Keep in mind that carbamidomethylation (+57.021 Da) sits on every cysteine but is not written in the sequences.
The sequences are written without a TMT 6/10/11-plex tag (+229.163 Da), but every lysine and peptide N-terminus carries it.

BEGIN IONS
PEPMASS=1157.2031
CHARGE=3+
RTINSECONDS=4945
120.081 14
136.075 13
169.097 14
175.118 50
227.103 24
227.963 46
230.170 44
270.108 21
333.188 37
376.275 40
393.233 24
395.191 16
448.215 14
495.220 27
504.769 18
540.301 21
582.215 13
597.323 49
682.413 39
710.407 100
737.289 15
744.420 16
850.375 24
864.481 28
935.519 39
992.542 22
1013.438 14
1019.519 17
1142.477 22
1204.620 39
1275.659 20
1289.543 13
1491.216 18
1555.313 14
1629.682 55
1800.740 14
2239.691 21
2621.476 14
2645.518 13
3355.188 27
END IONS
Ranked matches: {"YFGLPGAGPDAPPAEGNPENFEYLCEDGTR": 0.99}
Elemental formula: C151[13C]4H222N37[15N]O51S
Theoretical neutral mass: 3468.5771 Da
Explained intensity: 76%
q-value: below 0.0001
Residues the ladder does not order: P5-G6, P9-D10, P12-E15, G16-N17, P18-N20, C25-E26, G28-T29
Assigned peaks: b4 at 710.407 | y13 at 1629.682 | y1 at 175.118 | b3 at 597.323 | cleaved tag at 230.170 | b7 at 935.519 | b10 at 1204.620 | a4 at 682.413 | y3 at 333.188 | b6 at 864.481 | internal-PGAGPD at 495.220 | y7 at 850.375 | b1 at 393.233 | internal-PE at 227.103 | y9 at 1142.477 | b8 at 992.542 | b2 at 540.301 | internal-GPD at 270.108 | b11 at 1275.659 | internal-PPAE at 395.191 | y6 at 737.289 | y15 at 1800.740 | internal-AP at 169.097 | immonium F at 120.081 | y4 at 448.215 | y8 at 1013.438 | y10 at 1289.543 | immonium Y at 136.075

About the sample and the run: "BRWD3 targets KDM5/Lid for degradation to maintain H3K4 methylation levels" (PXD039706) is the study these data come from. The material is from Drosophila melanogaster. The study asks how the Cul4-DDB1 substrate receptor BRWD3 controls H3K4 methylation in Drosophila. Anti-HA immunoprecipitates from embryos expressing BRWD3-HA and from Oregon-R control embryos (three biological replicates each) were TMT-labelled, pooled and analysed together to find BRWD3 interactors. Sample conditions: material: embryos; time: 18-24 h after egg laying; extract: anti-HA immunoprecipitation; mixed conditions: BRWD3-HA IP and Oregon-R control IP, 3 replicates each. Proteolysis: trypsin. MS/MS on Orbitrap Fusion, fragmentation by HCD.